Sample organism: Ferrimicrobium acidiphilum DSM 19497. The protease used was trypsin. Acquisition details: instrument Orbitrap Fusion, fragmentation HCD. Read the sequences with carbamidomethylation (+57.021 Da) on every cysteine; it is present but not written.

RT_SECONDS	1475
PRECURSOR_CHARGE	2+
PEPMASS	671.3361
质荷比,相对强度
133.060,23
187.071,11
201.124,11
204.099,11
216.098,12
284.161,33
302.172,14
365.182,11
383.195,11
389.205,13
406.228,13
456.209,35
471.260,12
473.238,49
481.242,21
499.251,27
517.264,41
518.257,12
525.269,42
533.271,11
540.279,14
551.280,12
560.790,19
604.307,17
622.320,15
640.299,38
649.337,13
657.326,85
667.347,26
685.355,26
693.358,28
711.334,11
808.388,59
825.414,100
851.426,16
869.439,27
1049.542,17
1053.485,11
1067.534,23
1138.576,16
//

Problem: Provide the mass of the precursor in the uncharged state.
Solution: Multiplying (m/z − 1.00728) by 2 gives a neutral mass of 1340.658 Da.

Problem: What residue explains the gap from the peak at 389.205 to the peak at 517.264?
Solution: gap=128.059; residue=glutamine (Q); residue mass=128.059

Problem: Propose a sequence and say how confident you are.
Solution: TSLSQPAPSPTAAN
Estimated confidence: 99%
Alternative assignments: none in contention

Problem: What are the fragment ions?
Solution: 825.414 [y9]; 657.326 [y7]; 808.388 [y9-NH3]; 473.238 [y5]; 525.269 [int PSPTAA]; 517.264 [b5]; 640.299 [y7-NH3]; 456.209 [y5-NH3]; 284.161 [b3-H2O]; 869.439 [b9]; 499.251 [b5-H2O]; 685.355 [b7]; 667.347 [b7-H2O]; 133.060 [y1]; 1067.534 [b11]; 1049.542 [b11-H2O]; 851.426 [b9-H2O]; 1138.576 [b12]; 302.172 [b3]; 389.205 [b4]; 216.098 [int SQ]; 204.099 [y2]; 383.195 [int PSPT]; 201.124 [int SL]; 711.334 [y8-NH3]; 187.071 [y2-NH3]

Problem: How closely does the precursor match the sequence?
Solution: Against the calculated m/z of 671.3359, the error is +0.3 ppm.

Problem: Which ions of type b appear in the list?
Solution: b3, b4, b5, b7, b9, b11 and b12.

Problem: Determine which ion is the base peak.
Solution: The ion observed at m/z 825.414 is y9. It represents the last 9 residues (PAPSPTAAN), charge 1+.

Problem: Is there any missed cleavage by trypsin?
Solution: Zero missed sites.